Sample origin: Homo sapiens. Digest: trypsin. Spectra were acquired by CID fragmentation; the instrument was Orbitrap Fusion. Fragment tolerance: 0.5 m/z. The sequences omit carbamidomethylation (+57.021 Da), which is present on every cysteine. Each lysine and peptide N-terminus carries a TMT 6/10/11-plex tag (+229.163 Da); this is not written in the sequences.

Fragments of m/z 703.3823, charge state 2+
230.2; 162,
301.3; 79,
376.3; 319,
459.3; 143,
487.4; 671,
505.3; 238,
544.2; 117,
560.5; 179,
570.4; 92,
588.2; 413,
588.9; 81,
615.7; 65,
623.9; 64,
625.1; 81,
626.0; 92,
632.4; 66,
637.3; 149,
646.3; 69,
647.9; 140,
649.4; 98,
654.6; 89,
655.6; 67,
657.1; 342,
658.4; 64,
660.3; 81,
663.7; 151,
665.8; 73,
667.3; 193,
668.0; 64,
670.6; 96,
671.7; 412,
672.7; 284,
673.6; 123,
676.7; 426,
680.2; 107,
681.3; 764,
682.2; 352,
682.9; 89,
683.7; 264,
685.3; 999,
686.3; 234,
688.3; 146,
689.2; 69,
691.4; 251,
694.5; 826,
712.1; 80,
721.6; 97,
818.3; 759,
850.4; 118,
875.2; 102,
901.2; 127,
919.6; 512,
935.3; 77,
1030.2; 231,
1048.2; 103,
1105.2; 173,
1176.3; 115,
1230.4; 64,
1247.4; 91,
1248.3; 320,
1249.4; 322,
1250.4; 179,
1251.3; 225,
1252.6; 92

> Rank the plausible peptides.
AGETPSEEK [confident]

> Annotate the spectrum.
y1: 376.3
y2: 505.3
y4: 721.6
y5: 818.3
y6: 919.6
b1: 301.3
b3: 487.4
b4: 588.2
b5: 685.3
b4-H2O: 570.4
b5-H2O: 667.3
a3: 459.3
precursor-H2O²⁺: 694.5
b5 M+1: 686.3

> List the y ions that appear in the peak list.
y1, y2, y4, y5 and y6.

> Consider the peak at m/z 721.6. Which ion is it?
m/z 721.6 = y4; the last 4 residues (SEEK), charge 1+.